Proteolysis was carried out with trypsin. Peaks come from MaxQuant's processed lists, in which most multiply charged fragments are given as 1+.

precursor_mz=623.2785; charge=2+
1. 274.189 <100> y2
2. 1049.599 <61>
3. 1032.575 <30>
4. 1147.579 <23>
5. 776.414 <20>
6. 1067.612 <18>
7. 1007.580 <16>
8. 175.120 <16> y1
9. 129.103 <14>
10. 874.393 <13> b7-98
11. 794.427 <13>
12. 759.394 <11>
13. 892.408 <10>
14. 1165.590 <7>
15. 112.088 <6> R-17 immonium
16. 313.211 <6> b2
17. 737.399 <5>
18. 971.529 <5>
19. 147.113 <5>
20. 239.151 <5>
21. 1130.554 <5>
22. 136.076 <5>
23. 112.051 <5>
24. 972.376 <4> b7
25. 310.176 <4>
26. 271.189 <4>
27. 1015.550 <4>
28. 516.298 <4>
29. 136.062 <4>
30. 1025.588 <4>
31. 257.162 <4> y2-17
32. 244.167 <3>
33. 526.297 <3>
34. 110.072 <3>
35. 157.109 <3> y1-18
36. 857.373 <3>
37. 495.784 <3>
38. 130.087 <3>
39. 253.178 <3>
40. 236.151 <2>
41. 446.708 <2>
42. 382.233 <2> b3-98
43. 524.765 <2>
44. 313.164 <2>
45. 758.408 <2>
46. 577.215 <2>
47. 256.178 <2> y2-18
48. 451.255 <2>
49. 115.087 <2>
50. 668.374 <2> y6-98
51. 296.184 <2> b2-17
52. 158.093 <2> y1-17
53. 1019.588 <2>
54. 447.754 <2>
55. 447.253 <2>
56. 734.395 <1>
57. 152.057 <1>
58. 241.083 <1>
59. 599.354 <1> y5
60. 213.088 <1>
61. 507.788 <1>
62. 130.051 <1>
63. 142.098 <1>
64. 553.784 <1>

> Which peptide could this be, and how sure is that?
RRS[Phospho]S[Phospho]LPDVR
Match confidence: 99%
Also possible: none close

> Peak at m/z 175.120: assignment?
The ion at m/z 175.120 is y1, corresponding to the last residue (R), charge 1+.